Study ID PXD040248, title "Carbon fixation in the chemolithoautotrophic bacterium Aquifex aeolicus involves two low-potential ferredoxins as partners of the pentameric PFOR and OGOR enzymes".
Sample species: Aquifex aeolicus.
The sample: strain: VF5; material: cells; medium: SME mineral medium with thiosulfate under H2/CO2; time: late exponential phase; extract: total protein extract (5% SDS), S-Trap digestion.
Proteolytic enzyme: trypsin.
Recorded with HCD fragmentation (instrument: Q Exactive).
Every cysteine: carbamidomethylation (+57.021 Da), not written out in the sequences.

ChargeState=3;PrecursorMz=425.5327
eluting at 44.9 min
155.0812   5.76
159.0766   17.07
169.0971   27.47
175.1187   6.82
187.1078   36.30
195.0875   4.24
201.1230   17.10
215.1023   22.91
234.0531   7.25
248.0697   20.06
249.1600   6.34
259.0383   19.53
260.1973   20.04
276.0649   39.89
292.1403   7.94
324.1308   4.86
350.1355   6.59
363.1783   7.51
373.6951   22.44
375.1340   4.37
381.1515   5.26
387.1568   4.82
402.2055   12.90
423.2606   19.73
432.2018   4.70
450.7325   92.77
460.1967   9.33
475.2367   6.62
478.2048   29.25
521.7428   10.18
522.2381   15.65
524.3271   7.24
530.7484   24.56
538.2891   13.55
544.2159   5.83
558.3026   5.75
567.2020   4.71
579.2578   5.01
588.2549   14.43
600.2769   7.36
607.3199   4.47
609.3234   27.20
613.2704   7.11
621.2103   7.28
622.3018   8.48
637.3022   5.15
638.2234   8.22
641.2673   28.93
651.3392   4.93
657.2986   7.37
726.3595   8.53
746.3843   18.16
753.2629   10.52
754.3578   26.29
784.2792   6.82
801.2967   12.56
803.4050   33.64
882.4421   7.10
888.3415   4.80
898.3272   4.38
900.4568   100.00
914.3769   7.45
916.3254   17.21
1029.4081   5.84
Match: VDCPGHADYIK
Estimated confidence: secure
PTMs: only the fixed ones
Monoisotopic mass: 1273.5761 Da
Mass error: +0.1 ppm
Share of listed intensity explained: 66%
Cleavages seen: 8 of 10
Protein match: Elongation factor Tu (tufA, O66429)
Location: 84-94
Species: Aquifex aeolicus
Observed mass: 1273.576 Da
Labelled peaks:
155.0812   5.76 <int PG>
159.0766   17.07 <none>
169.0971   27.47 <none>
175.1187   6.82 <none>
187.1078   36.30 <a2>
195.0875   4.24 <int GH>
201.1230   17.10 <none>
215.1023   22.91 <b2>
234.0531   7.25 <none>
248.0697   20.06 <int DC-CO>
249.1600   6.34 <none>
259.0383   19.53 <none>
260.1973   20.04 <y2>
276.0649   39.89 <int DC>
292.1403   7.94 <int PGH>
324.1308   4.86 <int HAD>
350.1355   6.59 <int ADY>
363.1783   7.51 <int PGHA>
373.6951   22.44 <y6++>
375.1340   4.37 <b3>
381.1515   5.26 <int GHAD>
387.1568   4.82 <none>
402.2055   12.90 <y7++>
423.2606   19.73 <y3>
432.2018   4.70 <none>
450.7325   92.77 <y8++>
460.1967   9.33 <none>
475.2367   6.62 <none>
478.2048   29.25 <int PGHAD>
521.7428   10.18 <y9-H2O++>
522.2381   15.65 <y9-NH3++>
524.3271   7.24 <none>
530.7484   24.56 <y9++>
538.2891   13.55 <y4>
544.2159   5.83 <none>
558.3026   5.75 <none>
567.2020   4.71 <none>
579.2578   5.01 <y10-H2O++>
588.2549   14.43 <none>
600.2769   7.36 <none>
607.3199   4.47 <none>
609.3234   27.20 <y5>
613.2704   7.11 <none>
621.2103   7.28 <none>
622.3018   8.48 <none>
637.3022   5.15 <none>
638.2234   8.22 <none>
641.2673   28.93 <int PGHADY>
651.3392   4.93 <none>
657.2986   7.37 <none>
726.3595   8.53 <none>
746.3843   18.16 <y6>
753.2629   10.52 <none>
754.3578   26.29 <none>
784.2792   6.82 <none>
801.2967   12.56 <none>
803.4050   33.64 <y7>
882.4421   7.10 <y8-H2O>
888.3415   4.80 <none>
898.3272   4.38 <none>
900.4568   100.00 <y8>
914.3769   7.45 <none>
916.3254   17.21 <none>
1029.4081   5.84 <none>